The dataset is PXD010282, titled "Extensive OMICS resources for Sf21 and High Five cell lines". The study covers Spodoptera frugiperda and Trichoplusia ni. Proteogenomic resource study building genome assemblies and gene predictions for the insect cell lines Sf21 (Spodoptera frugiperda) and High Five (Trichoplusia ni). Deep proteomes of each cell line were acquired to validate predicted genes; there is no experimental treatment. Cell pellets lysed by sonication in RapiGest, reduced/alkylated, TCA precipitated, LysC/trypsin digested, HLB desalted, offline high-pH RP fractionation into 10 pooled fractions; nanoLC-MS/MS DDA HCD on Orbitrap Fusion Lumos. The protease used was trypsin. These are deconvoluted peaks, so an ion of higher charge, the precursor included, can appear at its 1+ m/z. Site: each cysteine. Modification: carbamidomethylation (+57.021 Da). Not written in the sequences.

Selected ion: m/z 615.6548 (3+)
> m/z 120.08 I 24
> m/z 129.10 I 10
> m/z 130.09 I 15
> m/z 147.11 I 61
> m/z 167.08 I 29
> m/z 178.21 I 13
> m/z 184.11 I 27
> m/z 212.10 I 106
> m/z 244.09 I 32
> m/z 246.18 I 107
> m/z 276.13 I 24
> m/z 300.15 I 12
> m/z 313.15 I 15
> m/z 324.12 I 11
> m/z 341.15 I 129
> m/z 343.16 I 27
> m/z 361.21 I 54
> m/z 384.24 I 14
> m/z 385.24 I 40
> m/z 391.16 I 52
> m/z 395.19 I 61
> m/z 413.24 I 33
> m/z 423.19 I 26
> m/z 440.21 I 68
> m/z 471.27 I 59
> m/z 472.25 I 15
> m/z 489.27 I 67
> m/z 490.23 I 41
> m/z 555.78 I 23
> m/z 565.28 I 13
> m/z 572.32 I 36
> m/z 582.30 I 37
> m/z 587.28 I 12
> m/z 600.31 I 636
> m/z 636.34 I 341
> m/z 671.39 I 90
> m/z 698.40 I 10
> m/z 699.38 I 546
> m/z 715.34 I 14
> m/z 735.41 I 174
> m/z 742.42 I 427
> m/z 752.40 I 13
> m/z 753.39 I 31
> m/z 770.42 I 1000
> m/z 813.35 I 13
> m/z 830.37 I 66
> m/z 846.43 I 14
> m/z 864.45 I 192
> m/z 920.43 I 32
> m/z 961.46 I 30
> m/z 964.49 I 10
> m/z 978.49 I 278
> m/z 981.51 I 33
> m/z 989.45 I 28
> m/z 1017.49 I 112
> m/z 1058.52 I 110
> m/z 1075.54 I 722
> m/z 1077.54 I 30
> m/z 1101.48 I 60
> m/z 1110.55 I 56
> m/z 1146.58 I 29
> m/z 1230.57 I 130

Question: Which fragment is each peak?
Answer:
y1	147.11
y2	246.18
y3	361.21
y4	489.27
y5	636.34
y6	735.41
y7	864.45
y8	978.49
y9	1075.54
y10	1146.58
b3	384.24
b4	471.27
b5	600.31
b6	699.38
b7	770.42
b9	981.51
b10	1110.55
b10²⁺	555.78
y1-H2O	129.10
y1-NH3	130.09
y4-NH3	472.25
y7-H2O	846.43
y8-NH3	961.46
y9-NH3	1058.52
y10-NH3²⁺	565.28
b3-NH3²⁺	184.11
b5-H2O	582.30
b7-H2O	752.40
b7-NH3	753.39
b9-NH3	964.49
a5	572.32
a6	671.39
a7	742.42
internal PN	212.10
internal NE	244.09
internal FQ	276.13
internal EVA	300.15
internal PNE	341.15
internal NEV	343.16
internal FQD	391.16
internal PNEV	440.21
internal NEVF	490.23
internal PNEVF	587.28
internal PNEVFQ	715.34
Imm-F	120.08

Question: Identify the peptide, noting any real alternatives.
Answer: RINSEVAPNEVFQDVK
Probability correct: 0.99

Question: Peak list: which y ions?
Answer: y1, y2, y3, y4, y5, y6, y7, y8, y9 and y10.